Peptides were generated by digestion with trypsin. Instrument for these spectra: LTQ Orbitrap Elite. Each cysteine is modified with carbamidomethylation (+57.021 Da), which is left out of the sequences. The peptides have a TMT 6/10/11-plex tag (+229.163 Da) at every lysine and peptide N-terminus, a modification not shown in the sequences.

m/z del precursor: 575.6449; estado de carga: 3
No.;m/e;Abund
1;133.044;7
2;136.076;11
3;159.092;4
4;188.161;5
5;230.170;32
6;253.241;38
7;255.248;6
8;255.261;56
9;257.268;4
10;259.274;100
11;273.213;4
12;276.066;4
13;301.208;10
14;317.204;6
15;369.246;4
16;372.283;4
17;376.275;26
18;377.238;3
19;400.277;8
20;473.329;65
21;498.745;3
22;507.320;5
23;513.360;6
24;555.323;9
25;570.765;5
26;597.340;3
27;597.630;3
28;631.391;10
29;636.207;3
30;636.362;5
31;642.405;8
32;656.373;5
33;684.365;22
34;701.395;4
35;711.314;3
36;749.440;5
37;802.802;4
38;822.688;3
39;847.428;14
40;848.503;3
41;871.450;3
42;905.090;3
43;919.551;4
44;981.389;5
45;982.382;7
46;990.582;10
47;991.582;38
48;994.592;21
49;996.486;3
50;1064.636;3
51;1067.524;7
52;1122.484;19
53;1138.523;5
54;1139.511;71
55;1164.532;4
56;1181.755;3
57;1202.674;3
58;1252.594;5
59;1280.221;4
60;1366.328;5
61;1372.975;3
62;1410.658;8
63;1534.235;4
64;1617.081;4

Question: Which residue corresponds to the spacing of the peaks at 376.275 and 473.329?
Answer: The separation is 97.054, consistent with proline (P) at residue mass 97.053.

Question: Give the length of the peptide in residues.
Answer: Its length is 9 residues.

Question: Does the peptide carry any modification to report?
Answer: No modification to report.

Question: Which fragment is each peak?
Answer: 376.28 y1, 473.33 y2, 701.40 b3, 1139.51 b6, 1252.59 b7, 555.32 b2-NH3, 684.37 b3-NH3, 847.43 b4-NH3, 1122.48 b6-NH3, 133.04 immonium C(cam), 136.08 immonium Y, 159.09 immonium W, 230.17 cleaved tag

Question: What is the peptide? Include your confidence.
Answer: RWEYCDIPK, 95%

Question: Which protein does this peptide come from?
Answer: Uncharacterized protein (MGAL_10B020862, A0A8B6ERS9), residues 782 to 790 (not unique: other genes encoding it, 2).

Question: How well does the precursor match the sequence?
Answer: The calculated value is m/z 575.6447, and the resulting error is +0.4 ppm.

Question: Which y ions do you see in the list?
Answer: y1 and y2.